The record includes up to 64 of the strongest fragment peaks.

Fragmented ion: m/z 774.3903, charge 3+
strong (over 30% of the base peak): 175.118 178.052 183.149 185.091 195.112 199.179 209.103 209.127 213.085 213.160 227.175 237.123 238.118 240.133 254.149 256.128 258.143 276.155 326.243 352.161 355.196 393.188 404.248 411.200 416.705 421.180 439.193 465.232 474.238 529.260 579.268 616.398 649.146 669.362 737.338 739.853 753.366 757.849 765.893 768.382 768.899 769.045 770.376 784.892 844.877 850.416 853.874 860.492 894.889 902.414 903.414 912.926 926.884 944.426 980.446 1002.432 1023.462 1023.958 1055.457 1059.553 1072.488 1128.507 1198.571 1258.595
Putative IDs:
* ETAHWKPPPW(diox)NDVDVLKEK (35%)
Neutral mass: 2320.149 Da
Peak labels: b2-H2O (213.085), y2-H2O (258.143), y2 (276.155), y3 (404.248), a4 (411.200), b7-H2O²⁺ (416.705), b4-H2O (421.180), b4 (439.193), b8-H2O²⁺ (465.232), b8²⁺ (474.238), y5 (616.398), b12-H2O²⁺ (737.338), b6 (753.366), precursor-H2O³⁺ (768.382), y13²⁺ (784.892), b14-NH3²⁺ (844.877), b7 (850.416), y9 (1059.553)

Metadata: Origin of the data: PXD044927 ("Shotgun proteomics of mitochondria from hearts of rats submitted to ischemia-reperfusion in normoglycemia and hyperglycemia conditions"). Sample: Rattus norvegicus. Enzymatic digestion was performed using trypsin. Source instrument: Q Exactive HF.